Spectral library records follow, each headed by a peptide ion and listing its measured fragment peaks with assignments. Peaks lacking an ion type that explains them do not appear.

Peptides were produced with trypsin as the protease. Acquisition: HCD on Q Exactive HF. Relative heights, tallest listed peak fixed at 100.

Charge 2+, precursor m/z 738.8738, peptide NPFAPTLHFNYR
110.071,3% "immonium H"
120.080,32% "immonium F"
175.118,5% "y1"
184.107,7% "a2"
195.076,9% "b2-NH3"
199.107,3% "int PT"
212.102,20% "b2"
217.132,7% "int PF-CO"
245.127,9% "int PF"
316.164,6% "int PFA"
341.159,17% "b3-H2O"
342.143,24% "b3-NH3"
359.169,30% "b3"
413.180,11% "b4-NH3"
430.206,9% "b4"
449.249,3% "int PTLH"
452.223,3% "y3"
524.270,14% "y8++"
559.789,5% "y9++"
560.289,5% "y9++ isotope"
599.290,8% "y4"
736.348,13% "y5"
849.432,6% "y6"
950.479,7% "y7"
1029.520,3% "y8-H2O"
1030.511,8% "y8-NH3"
1047.531,100% "y8"
1101.549,3% "y9-NH3"
1118.568,33% "y9"
1265.634,10% "y10"
Confidence: near certain, 99%

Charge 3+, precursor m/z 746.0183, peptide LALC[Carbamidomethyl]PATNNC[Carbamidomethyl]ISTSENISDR
133.043,21% "immonium C(cam)"
157.133,14% "a2"
175.119,28% "y1"
185.129,19% "b2"
246.127,7% "int LC[Carbamidomethyl]-CO"
274.122,13% "int LC[Carbamidomethyl]"
298.212,14% "b3"
345.159,9% "int ALC[Carbamidomethyl]"
377.179,19% "y3"
458.243,23% "b4"
498.231,9% "int PATNN"
604.307,20% "y5"
626.329,11% "b6"
658.261,12% "int PATNNC[Carbamidomethyl]"
733.346,15% "y6"
820.380,33% "y7"
921.424,26% "y8"
990.448,10% "y9-H2O"
1008.458,100% "y9"
1121.540,22% "y10"
Confidence: near certain, 99%

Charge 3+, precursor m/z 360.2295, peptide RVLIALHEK
110.072,40% "immonium H"
120.081,5% "b2-NH3++"
129.102,9% "y1-H2O"
130.086,5% "y1-NH3"
147.113,6% "y1"
207.111,8% "y3++"
228.182,11% "a2"
239.114,5% "int HE-CO"
249.098,5% "int HE-H2O"
251.150,14% "int LH"
256.177,38% "b2"
258.145,12% "y2-H2O"
263.652,5% "y4++"
267.109,24% "int HE"
276.156,11% "y2"
322.187,20% "int ALH"
341.266,32% "a3"
369.261,100% "b3"
380.193,8% "int LHE"
395.204,5% "y3-H2O"
413.215,40% "y3"
451.231,11% "int ALHE"
454.351,17% "a4"
482.345,33% "b4"
525.388,9% "a5"
526.299,19% "y4"
553.382,21% "b5"
597.336,37% "y5"
638.471,4% "a6"
666.468,9% "b6"
710.420,4% "y6"
Confidence: near certain, 99%

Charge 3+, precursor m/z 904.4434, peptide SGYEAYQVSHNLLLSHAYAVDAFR
110.071,36% "immonium H"
136.075,100% "immonium Y"
175.119,13% "y1"
225.098,13% "int SH"
292.128,8% "int YQ"
293.112,11% "int YE"
308.123,23% "b3"
364.149,12% "int YEA"
393.223,40% "y3"
419.154,8% "b4-H2O"
437.165,15% "b4"
452.223,8% "int QVSH"
480.208,7% "a5"
490.191,10% "b5-H2O"
508.202,20% "b5"
508.250,9% "y4"
525.260,14% "y9++"
568.775,9% "y10++"
607.319,9% "y5"
678.350,18% "y6"
795.424,10% "y14++"
841.418,50% "y7"
863.951,13% "y15++"
907.467,30% "y16++"
912.454,53% "y8"
957.001,27% "y17++"
1012.521,20% "y18-NH3++"
1021.032,13% "y18++"
1049.513,25% "y9"
1136.544,46% "y10"
1138.080,20% "y20++"
1236.527,7% "b11"
1249.626,28% "y11"
1349.607,8% "b12"
1362.711,15% "y12"
1462.691,7% "b13"
1475.794,6% "y13"
Confidence: near certain, 99%

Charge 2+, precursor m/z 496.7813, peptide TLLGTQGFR
101.071,5% "immonium Q"
120.081,5% "immonium F"
158.092,3% "y1-NH3"
159.077,5% "int GT"
175.119,20% "y1"
187.144,100% "a2"
197.129,12% "b2-H2O"
215.139,25% "b2"
269.124,3% "int GTQ-H2O"
287.135,4% "int GTQ"
379.209,5% "y3"
380.709,4% "y7-H2O++"
608.315,5% "y5"
647.326,5% "y6-H2O"
665.337,49% "y6"
760.409,4% "y7-H2O"
778.422,66% "y7"
Confidence: near certain, 99%